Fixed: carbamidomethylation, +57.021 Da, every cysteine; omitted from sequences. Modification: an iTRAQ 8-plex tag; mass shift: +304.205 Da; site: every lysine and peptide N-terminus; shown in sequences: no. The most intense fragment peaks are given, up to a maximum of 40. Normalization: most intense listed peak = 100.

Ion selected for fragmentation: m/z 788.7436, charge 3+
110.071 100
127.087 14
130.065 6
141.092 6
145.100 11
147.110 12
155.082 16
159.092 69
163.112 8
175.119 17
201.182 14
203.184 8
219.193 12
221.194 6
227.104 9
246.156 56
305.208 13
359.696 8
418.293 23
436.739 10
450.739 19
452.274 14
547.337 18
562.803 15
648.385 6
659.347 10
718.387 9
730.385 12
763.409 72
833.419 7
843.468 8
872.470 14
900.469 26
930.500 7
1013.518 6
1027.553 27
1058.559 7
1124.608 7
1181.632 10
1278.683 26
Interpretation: IETDHWPGPPSLAAVGADAR
Match probability: 0.99
Formula: C98[13C]7H162N29[15N]O32
Calculated mass: 2363.2177 Da
Precursor error: -3.7 ppm
Intensity explained: 76%
Cleavages seen: 15 of 19
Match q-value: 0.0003
Stretches of unproven order: A14-D18
Fragment annotation: 110.071 -> imm(H), 127.087 -> internal PG-CO, 155.082 -> internal PG, 159.092 -> imm(W), 175.119 -> y1+, 246.156 -> y2+, 418.293 -> b1+, 450.739 -> b5++, 547.337 -> b2+, 562.803 -> y12++, 648.385 -> b3+, 659.347 -> y7+, 730.385 -> y8+, 763.409 -> b4+, 843.468 -> y9+, 900.469 -> b5+, 930.500 -> y10+, 1027.553 -> y11+, 1124.608 -> y12+, 1181.632 -> y13+, 1278.683 -> y14+

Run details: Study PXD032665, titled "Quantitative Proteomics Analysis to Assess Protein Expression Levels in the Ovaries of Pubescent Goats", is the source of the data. Derived from Capra hircus. Experimental condition: strain: Anhui white goat; material: ovary; itraq mix: prepubertal and pubertal ovaries. The protease here was trypsin. The experiment used Q Exactive HF as its mass spectrometer.